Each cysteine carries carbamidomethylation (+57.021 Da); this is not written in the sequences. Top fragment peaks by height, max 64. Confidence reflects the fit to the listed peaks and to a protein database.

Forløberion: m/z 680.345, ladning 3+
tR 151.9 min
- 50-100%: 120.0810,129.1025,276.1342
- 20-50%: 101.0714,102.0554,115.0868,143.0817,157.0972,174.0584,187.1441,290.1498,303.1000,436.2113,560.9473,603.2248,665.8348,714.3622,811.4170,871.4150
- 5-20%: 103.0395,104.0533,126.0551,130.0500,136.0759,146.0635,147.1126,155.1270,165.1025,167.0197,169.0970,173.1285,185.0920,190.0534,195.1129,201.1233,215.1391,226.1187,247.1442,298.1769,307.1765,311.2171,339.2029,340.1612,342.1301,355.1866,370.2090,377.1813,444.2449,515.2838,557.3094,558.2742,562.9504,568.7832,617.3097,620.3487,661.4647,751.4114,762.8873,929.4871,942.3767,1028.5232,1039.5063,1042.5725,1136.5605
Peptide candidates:
1. [Carbamyl]-VFQPPPPPPPAPSGDAPAEK (prob. 0.99)
Modified residues: carbamylation on the N-terminus
Calculated mass: 2038.0160 Da
Share of listed intensity explained: 45%
Bonds covered: 13 of 19
Explained peaks: imm(Q) 101.0714, imm(E) 102.0554, a1 115.0868, imm(F) 120.0810, y1-H2O 129.1025, b1 143.0817, y1 147.1126, b2 290.1498, y9^2+ 436.2113, y4 444.2449, y5 515.2838, internal PPPPPA 557.3094, y12^2+ 568.7832, y13^2+ 617.3097, y14^2+ 665.8348, y15^2+ 714.3622, y16^2+ 762.8873, y17^2+ 811.4170, y9 871.4150, y11 1039.5063, y12 1136.5605

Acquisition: The sample comes from Homo sapiens. Sample details: material: cells; strain: 143B.TK- and its rho0 derivative (mixed); method: SILAC labelling, Q Exactive; silac mix: rho0 cells versus parental 143B.TK- cells. Enzymatic digestion was performed using trypsin. The technique used to fragment the peptides was HCD.